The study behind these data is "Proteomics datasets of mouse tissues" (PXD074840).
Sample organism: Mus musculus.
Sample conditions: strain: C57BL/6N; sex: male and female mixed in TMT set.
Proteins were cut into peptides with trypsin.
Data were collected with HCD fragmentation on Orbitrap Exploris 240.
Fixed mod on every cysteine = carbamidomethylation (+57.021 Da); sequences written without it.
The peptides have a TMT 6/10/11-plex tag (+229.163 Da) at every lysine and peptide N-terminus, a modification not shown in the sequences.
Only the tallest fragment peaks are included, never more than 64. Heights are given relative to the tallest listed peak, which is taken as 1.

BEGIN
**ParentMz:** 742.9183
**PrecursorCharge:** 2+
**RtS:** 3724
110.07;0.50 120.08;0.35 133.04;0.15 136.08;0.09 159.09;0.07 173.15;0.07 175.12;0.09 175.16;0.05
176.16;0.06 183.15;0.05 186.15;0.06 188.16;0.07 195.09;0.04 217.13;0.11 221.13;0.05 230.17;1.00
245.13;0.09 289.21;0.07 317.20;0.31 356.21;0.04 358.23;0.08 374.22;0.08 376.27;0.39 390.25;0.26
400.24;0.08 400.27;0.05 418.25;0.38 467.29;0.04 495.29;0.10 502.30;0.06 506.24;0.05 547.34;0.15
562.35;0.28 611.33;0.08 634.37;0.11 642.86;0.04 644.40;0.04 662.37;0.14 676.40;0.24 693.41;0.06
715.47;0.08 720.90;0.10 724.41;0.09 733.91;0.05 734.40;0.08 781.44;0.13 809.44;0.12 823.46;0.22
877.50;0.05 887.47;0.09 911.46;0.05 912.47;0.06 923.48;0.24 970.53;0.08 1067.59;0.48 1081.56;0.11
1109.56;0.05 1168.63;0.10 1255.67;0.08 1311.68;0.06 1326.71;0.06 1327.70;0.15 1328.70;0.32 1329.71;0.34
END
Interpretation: STPFFNWK
Estimated confidence: 99%
PTMs: only the fixed ones | Formula: C67[13C]8H107N13[15N]2O16 | Explained intensity: 61% | Bond coverage: 7 of 7 | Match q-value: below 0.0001 | Protein match: Dermokine (Dmkn, Q6P253) | Residues: 428-435 | Taxon: Mus musculus | Precursor neutral mass: 1483.822 Da
Ion assignments: imm. F 120.08; imm. W 159.09; internal PF-28 217.13; intact tag 230.17; internal PF 245.13; a1 289.21; b1 317.20; y1 376.27; a2 390.25; b2-18 400.24; b2 418.25; internal PFFN 506.24; y2 562.35; a4 634.37; b4 662.37; y3 676.40; parent-18^2+ 733.91; parent-17^2+ 734.40; a5 781.44; b5 809.44; y4 823.46; b6 923.48; y5 970.53; y6 1067.59; a7 1081.56; b7 1109.56; y7 1168.63